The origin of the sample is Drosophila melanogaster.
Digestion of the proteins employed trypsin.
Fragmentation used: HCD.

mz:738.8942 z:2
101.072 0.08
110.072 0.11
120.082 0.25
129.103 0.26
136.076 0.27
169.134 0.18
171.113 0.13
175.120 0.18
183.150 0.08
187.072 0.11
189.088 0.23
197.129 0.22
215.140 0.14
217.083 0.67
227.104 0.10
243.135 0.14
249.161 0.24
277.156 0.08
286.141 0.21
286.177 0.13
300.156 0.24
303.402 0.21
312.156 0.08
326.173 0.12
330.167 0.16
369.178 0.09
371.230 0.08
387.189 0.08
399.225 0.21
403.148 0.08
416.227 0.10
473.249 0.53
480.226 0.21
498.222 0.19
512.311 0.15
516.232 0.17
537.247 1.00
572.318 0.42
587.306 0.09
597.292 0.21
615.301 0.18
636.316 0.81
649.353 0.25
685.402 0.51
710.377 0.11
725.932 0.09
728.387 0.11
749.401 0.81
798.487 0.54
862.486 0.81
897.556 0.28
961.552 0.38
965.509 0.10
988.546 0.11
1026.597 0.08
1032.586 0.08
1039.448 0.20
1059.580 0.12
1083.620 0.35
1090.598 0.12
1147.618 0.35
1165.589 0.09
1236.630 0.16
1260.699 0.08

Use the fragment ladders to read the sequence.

Precursor m/z 738.8942, charge 2+, neutral mass 1475.774 Da.

Reading from the C-terminal end, the y series starts at water plus a proton (19.018):
y1 175.120: +156.102 = R
y ion 480.226: +305.106 = a stretch that the mass alone does not identify
y ion 537.247: +57.021 = G
y ion 636.316: +99.069 = V
y ion 749.401: +113.085 = L/I
y ion 862.486: +113.085 = L/I
y ion 961.552: +99.066 = V
y ion 1090.598: +129.046 = E
y ion 1147.618: +57.020 = G
y ion 1260.699: +113.081 = L/I
Spacing between the final y ion and MH+: 216.08 = a gap (could be D + T, or E + S, in either order)

b series, N-terminal end first, starting from the mass of a proton (1.007):
b2 217.083: +216.076 = a gap (could be D + T, or E + S, in either order)
b3 330.167: +113.084 = L/I
b4 387.189: +57.022 = G
b5 516.232: +129.043 = E
b6 615.301: +99.069 = V
b7 728.387: +113.086 = L/I

These steps get as far as <216.076>LGEVLLVG<305.106>R, leaving the gaps open. L stands for leucine or isoleucine, which have the same mass.

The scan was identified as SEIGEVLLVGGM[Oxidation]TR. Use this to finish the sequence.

216.076 Da is SE, whose residues add up to 216.075.
305.106 Da is GM[Oxidation]T, whose residues add up to 305.105.
The peptide's calculated mass is 1475.765 Da.

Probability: 0.99
Assignments: 537.25 y5, 636.32 y6, 862.49 y8, 749.40 y7, 217.08 b2, 798.49 y8-CH4SO, 473.25 y5-CH4SO, 685.40 y7-CH4SO, 572.32 y6-CH4SO, 961.55 y9, 1083.62 y11-CH4SO, 1147.62 y11, 897.56 y9-CH4SO, 300.16 internal-EIG, 189.09 a2, 286.14 internal-GEV, 480.23 y4, 399.23 internal-IGEV, 597.29 b6-H2O, 498.22 b5-H2O, 175.12 y1, 615.30 b6, 516.23 b5, 330.17 b3, 243.14 internal-EI, 215.14 internal-EI-CO, 171.11 internal-IG, 1090.60 y10, 710.38 b7-H2O, 187.07 internal-GE, 728.39 b7, 416.23 y4-CH4SO, 587.31 a6, 369.18 b4-H2O, 312.16 b3-H2O, 1260.70 y12, 387.19 b4, 1026.60 y10-CH4SO